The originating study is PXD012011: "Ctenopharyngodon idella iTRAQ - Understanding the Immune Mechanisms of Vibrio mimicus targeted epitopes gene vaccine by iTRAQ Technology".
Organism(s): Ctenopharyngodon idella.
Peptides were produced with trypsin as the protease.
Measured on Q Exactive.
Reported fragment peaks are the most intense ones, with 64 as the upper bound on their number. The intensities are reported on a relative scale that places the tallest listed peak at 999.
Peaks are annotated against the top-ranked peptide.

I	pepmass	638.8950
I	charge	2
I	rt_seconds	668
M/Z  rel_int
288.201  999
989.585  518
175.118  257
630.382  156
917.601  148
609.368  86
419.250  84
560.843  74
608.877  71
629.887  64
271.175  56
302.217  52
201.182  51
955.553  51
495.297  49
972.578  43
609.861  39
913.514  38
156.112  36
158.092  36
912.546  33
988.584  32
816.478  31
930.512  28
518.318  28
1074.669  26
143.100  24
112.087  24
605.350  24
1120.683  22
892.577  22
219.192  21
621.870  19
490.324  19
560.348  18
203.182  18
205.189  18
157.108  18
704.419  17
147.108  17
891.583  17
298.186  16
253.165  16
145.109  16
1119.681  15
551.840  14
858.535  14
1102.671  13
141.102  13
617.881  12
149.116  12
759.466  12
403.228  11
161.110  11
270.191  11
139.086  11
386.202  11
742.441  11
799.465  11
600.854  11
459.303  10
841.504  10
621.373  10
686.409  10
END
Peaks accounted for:
112.087  imm. R-17
157.108  y1-18
158.092  y1-17
175.118  y1
271.175  y2-17
288.201  y2
386.202  y3-17
403.228  y3
495.297  b6^2
551.840  b7^2
560.843  y7^2
629.887  parent-18^2
630.382  parent-17^2
972.578  b6-17
989.585  b6
1102.671  b7
1120.683  y7
ID: RATIK(itraq8)DIR, probability 0.70
Observed mass: 1275.775 Da